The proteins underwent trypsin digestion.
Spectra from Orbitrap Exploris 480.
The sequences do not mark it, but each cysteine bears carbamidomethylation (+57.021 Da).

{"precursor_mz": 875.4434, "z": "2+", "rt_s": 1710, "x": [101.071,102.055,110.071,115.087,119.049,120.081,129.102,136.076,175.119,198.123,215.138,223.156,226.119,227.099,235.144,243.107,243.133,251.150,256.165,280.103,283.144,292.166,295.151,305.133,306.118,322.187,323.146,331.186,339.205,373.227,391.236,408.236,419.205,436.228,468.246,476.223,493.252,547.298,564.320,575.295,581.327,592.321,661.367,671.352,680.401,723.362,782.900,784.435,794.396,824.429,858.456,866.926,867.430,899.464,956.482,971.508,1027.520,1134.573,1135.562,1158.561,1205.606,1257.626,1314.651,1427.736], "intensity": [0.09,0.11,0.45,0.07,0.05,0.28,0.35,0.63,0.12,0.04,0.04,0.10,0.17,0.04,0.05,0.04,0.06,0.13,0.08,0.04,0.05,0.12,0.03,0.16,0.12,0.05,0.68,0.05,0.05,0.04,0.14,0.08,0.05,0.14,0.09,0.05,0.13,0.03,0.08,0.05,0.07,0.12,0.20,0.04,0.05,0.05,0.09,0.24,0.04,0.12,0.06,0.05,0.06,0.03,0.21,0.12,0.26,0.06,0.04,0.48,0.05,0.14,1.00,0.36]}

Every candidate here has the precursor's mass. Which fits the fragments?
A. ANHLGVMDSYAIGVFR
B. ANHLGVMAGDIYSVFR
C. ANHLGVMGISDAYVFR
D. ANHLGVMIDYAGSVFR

B, sequence ANHLGVMAGDIYSVFR.

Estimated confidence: 0.99
Matched peaks:
175.119	y1
322.187	y2
671.352	y5
784.435	y6
899.464	y7
956.482	y8
1027.520	y9
1158.561	y10
1257.626	y11
1314.651	y12
1427.736	y13
782.900	y14^2
323.146	b3
436.228	b4
493.252	b5
592.321	b6
723.362	b7
794.396	b8
305.133	b3-H2O
306.118	b3-NH3
419.205	b4-NH3
476.223	b5-NH3
575.295	b6-NH3
295.151	a3
408.236	a4
866.926	parent-NH3^2
223.156	int(HL-CO)
251.150	int(HL)
110.071	imm. H
120.081	imm. F
136.076	imm. Y
867.430	parent-NH3^2 isotope